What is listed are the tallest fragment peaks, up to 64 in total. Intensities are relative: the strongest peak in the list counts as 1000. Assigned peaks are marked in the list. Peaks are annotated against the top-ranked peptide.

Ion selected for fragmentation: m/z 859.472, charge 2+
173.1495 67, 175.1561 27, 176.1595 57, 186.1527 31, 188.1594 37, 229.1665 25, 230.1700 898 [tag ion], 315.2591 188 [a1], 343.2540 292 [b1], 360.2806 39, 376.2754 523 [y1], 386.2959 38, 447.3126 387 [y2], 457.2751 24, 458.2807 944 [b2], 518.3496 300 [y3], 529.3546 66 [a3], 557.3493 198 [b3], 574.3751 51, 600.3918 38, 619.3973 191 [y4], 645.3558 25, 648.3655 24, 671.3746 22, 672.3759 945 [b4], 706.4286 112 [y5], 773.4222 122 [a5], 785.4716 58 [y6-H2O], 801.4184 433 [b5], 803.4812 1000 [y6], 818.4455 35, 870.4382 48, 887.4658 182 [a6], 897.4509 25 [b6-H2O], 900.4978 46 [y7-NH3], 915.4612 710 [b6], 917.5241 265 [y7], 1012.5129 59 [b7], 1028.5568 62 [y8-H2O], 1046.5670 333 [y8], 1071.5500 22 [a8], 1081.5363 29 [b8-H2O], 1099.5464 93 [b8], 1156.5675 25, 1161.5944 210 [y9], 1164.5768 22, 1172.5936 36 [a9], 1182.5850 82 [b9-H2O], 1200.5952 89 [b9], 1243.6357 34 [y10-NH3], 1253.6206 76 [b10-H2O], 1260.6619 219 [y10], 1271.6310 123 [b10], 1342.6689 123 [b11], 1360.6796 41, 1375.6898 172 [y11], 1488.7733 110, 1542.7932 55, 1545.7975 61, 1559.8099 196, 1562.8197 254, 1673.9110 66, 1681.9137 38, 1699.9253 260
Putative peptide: (tmt)-LDVDENPSTAAK(tmt) [near certain]
PTMs: a TMT 6/10/11-plex tag on the N-terminus and a TMT 6/10/11-plex tag on K12
Elemental formula: C68[13C]8H126N16[15N]2O26
Calculated monoisotopic mass: 1716.9300 Da
Share of listed intensity explained: 85%
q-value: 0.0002
Measured neutral mass: 1716.929 Da

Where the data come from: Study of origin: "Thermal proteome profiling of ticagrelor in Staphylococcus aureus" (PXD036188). Organism of origin: Staphylococcus aureus. Conditions of this sample: tmt mix: ticagrelor doses and temperatures (2D thermal proteome profiling). Enzyme used for proteolysis: trypsin. Acquired on Q Exactive.